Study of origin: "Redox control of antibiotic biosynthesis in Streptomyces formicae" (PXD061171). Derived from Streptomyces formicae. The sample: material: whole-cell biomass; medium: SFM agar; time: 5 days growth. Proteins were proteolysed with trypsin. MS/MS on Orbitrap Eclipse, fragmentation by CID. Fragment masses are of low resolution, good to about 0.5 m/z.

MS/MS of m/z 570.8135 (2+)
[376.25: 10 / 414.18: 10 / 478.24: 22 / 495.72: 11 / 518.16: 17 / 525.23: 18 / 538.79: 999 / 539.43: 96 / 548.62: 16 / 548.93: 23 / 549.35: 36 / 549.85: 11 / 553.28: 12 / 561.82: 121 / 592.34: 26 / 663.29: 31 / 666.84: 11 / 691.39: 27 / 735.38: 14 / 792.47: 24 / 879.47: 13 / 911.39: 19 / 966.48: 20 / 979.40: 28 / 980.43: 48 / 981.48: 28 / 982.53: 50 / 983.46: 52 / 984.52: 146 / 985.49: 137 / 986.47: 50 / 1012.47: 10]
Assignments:
| m/z | ion |
|---|---|
| 561.82 | prec-H2O++ |
| 549.35 | y5 |
| 691.39 | b4 |
| 592.34 | b3 |
| 792.47 | b5 |
| 966.48 | b7 |
| 879.47 | b6 |
Call: [+304.2071]-TGEVTSSR
Chance of being right: 90%
PTMs: a TMTpro tag on the N-terminus | Chemical formula: C40[13C]7H82N12[15N]2O18 | Error: +1.5 ppm | Explained intensity: 13% | Cleavages seen: 5 of 7 | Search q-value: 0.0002